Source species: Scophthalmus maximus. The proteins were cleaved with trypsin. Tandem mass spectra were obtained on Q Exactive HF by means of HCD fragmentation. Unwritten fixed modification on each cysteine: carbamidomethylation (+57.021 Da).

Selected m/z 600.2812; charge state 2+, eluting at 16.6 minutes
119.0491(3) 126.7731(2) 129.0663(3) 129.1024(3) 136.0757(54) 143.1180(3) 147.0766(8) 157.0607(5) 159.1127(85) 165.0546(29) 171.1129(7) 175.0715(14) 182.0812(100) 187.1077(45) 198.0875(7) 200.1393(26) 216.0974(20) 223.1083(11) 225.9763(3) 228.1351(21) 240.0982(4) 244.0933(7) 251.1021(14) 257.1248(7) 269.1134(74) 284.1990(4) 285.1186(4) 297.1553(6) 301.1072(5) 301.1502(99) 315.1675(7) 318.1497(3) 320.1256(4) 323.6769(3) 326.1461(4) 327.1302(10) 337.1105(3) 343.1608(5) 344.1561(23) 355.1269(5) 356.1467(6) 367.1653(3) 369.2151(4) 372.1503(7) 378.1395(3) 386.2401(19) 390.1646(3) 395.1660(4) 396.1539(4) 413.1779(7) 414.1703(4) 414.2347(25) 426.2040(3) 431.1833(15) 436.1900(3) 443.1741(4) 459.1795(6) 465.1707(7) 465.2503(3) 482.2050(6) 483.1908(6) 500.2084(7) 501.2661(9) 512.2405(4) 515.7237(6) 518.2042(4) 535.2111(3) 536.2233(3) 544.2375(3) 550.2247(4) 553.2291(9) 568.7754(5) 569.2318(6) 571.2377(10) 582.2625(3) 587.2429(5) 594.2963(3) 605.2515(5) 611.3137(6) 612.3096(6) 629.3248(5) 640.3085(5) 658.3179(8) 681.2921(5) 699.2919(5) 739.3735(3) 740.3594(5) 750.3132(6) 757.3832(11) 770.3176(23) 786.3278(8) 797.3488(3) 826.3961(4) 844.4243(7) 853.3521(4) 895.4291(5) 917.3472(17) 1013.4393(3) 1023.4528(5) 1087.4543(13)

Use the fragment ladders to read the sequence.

A neutral mass of 1198.548 Da follows from the precursor at m/z 600.2812 with charge 2+.

Here is the y series, read from the C-terminus and starting from water plus a proton (19.018):
y1 182.0812: +163.0634 = Y
y2 269.1134: +87.0322 = S
y3 356.1467: +87.0333 = S
y4 443.1741: +87.0274 = S
y5 571.2377: +128.0636 = Q
y6 699.2919: +128.0542 = Q
y7 786.3278: +87.0359 = S
Remaining mass between the last y ion and MH+: 413.23 = a gap, left open

b ions, from the N-terminus, starting at a proton (1.007):
b2 187.1077: +186.1004 = a gap, perhaps S + V
b3 301.1502: +114.0425 = N
b4 414.2347: +113.0845 = L/I
b5 501.2661: +87.0314 = S
b6 629.3248: +128.0587 = Q
b7 757.3832: +128.0584 = Q

Result: [186.1004 Da]NLSQQSSSY, incomplete where a mass is shown. L stands for leucine or isoleucine, which have the same mass.

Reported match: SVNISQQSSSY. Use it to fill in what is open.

The gap of 186.1004 is SV, calculated 186.100.
Peptide mass: 1198.547 Da (calculated).

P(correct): 99%
Peak assignments: 136.08 [imm(Y)], 147.08 [int SS-CO], 157.06 [int SS-H2O], 159.11 [a2], 175.07 [int SS], 182.08 [y1], 187.11 [b2], 198.09 [int SQ-H2O], 200.14 [int NI-CO], 216.10 [int SQ], 228.14 [int NI], 251.10 [y2-H2O], 257.12 [int QQ], 269.11 [y2], 297.16 [int NIS-H2O], 301.15 [b3], 315.17 [int NIS], 326.15 [int SQQ-H2O], 344.16 [int SQQ], 356.15 [y3], 386.24 [a4], 390.16 [int QSSS], 414.23 [b4], 443.17 [y4], 501.27 [b5], 553.23 [y5-H2O], 571.24 [y5], 611.31 [b6-H2O], 629.32 [b6], 699.29 [y6], 739.37 [b7-H2O], 740.36 [b7-NH3], 757.38 [b7], 786.33 [y7]